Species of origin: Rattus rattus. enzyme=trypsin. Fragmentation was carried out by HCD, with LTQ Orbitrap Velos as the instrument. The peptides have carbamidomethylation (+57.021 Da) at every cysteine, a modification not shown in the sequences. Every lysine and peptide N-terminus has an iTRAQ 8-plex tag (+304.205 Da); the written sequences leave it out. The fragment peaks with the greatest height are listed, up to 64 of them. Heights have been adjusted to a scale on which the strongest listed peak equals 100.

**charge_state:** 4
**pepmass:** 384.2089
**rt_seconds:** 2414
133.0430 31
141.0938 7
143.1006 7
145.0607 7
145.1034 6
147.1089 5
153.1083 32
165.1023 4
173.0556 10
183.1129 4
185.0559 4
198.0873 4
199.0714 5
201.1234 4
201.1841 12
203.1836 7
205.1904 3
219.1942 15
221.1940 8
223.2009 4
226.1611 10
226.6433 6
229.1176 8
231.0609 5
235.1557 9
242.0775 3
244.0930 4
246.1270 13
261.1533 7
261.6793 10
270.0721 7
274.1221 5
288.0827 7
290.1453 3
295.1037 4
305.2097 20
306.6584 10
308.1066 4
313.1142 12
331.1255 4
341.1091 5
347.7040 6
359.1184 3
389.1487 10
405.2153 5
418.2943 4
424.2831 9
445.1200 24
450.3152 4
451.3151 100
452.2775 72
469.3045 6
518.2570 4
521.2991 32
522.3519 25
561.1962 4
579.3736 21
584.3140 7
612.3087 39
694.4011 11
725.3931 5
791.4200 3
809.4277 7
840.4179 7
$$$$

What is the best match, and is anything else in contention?
FCLDN(+0.98)GAK
Certainty: secure, 99%
Lower-ranked matches: none

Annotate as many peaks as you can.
[(133.0430, "immonium C(cam)"), (145.0607, "int. N(+0.98)G-CO"), (173.0556, "int. N(+0.98)G"), (201.1234, "int. LD-CO"), (226.1611, "y(1)++"), (229.1176, "int. LD"), (231.0609, "int. DN(+0.98)"), (244.0930, "int. N(+0.98)GA"), (246.1270, "int. CL-CO"), (261.6793, "y(2)++"), (274.1221, "int. CL"), (288.0827, "int. DN(+0.98)G"), (305.2097, "cleaved tag"), (347.7040, "y(4)++"), (359.1184, "int. DN(+0.98)GA"), (389.1487, "int. CLD"), (405.2153, "y(5)++"), (424.2831, "a(1)"), (451.3151, "y(1)"), (452.2775, "b(1)"), (522.3519, "y(2)"), (579.3736, "y(3)"), (584.3140, "a(2)"), (612.3087, "b(2)"), (694.4011, "y(4)"), (725.3931, "b(3)"), (791.4200, "y(5)-H2O"), (809.4277, "y(5)"), (840.4179, "b(4)")]

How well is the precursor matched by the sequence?
Error in ppm: -3.5 (calculated m/z 384.2102).

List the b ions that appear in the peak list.
b1, b2, b3 and b4.

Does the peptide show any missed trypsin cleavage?
The peptide contains none.

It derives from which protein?
Phosphoglycerate kinase 1 (Pgk1, P16617, Rattus norvegicus), residues 49 to 56.